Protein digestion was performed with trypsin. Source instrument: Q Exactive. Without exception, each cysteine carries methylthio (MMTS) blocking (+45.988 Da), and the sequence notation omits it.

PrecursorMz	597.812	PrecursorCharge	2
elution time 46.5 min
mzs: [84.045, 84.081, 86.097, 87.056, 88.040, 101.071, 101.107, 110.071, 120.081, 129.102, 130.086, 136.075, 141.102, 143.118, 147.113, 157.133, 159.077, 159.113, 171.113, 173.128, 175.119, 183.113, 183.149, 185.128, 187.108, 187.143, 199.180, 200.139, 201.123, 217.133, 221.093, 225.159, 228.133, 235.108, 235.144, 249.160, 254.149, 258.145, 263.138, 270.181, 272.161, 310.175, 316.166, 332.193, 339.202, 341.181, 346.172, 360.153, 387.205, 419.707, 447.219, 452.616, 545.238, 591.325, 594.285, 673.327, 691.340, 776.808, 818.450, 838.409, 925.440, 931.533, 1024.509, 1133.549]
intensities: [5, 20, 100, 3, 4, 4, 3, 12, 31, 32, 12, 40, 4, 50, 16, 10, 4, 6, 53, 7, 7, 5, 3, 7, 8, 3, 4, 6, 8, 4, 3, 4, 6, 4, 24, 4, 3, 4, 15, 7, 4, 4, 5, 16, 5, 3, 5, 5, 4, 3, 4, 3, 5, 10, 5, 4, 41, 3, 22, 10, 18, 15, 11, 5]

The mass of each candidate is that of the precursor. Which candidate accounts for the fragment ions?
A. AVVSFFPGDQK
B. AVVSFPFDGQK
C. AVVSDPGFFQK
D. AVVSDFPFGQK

Option B.

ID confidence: 99%
Marked peaks:
- imm(Q-17), 84.045
- imm(K-17), 84.081
- imm(D), 88.040
- imm(Q), 101.071
- imm(K), 101.107
- imm(F), 120.081
- y1-18, 129.102
- y1-17, 130.086
- a2, 143.118
- y1, 147.113
- b2, 171.113
- y2-17, 258.145
- b3, 270.181
- y3, 332.193
- b4-18, 339.202
- y6^2+, 346.172
- internal PFD, 360.153
- y7^2+, 419.707
- y4, 447.219
- internal PFDGQ, 545.238
- y5, 594.285
- y6-18, 673.327
- y6, 691.340
- y7, 838.409
- y8, 925.440
- y9, 1024.509